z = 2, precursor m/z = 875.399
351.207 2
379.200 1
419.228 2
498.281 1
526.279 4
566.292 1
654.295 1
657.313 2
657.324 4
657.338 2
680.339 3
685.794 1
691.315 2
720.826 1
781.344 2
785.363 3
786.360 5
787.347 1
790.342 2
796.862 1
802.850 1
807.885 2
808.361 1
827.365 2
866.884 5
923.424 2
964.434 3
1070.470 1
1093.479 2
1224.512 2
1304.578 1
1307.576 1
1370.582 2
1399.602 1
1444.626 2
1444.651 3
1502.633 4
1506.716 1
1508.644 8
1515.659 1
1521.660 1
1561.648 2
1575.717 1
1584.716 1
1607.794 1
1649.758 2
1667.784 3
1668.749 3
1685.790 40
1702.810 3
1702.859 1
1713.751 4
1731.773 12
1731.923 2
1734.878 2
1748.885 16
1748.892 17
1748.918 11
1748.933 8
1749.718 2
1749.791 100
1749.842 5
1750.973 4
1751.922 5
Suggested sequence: GLAHFMEHM(ox)NFNGTK - 0.99
Formula: C76H112N22O22S2 | Theoretical neutral mass: 1748.7763 Da | Residues the ladder does not order: G1-L2, H4-F5, N12-G13, T14-K15
Peak labels:
351.207 2 ?
379.200 1 ?
419.228 2 y4+
498.281 1 a5+
526.279 4 b5+
566.292 1 y5+
654.295 1 ?
657.313 2 b6+
657.324 4 ?
657.338 2 ?
680.339 3 y6+
685.794 1 ?
691.315 2 ?
720.826 1 ?
781.344 2 y13-H2O++
785.363 3 ?
786.360 5 b7+
787.347 1 ?
790.342 2 y13++
796.862 1 ?
802.850 1 ?
807.885 2 ?
808.361 1 ?
827.365 2 y7+
866.884 5 precursor-NH3++
923.424 2 b8+
964.434 3 y8+
1070.470 1 b9+
1093.479 2 y9+
1224.512 2 y10+
1304.578 1 ?
1307.576 1 ?
1370.582 2 ?
1399.602 1 ?
1444.626 2 ?
1444.651 3 y12-CH4SO+
1502.633 4 b13+
1506.716 1 ?
1508.644 8 y12+
1515.659 1 ?
1521.660 1 ?
1561.648 2 y13-H2O+
1575.717 1 ?
1584.716 1 ?
1607.794 1 ?
1649.758 2 ?
1667.784 3 ?
1668.749 3 ?
1685.790 40 ?
1702.810 3 ?
1702.859 1 ?
1713.751 4 ?
1731.773 12 ?
1731.923 2 ?
1734.878 2 ?
1748.885 16 ?
1748.892 17 ?
1748.918 11 ?
1748.933 8 ?
1749.718 2 ?
1749.791 100 precursor+
1749.842 5 ?
1750.973 4 ?
1751.922 5 ?

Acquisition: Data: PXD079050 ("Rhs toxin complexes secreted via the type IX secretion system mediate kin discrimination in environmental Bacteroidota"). The sample was prepared from Chryseobacterium nematophagum. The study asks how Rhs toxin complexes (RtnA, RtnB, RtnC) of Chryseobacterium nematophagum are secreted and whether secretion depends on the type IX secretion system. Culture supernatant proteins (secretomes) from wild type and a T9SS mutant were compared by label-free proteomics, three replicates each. Conditions of this sample: material: culture supernatant (secreted proteins); time: overnight culture; extract: TCA precipitation. Proteins were digested with trypsin. The instrument used was timsTOF HT.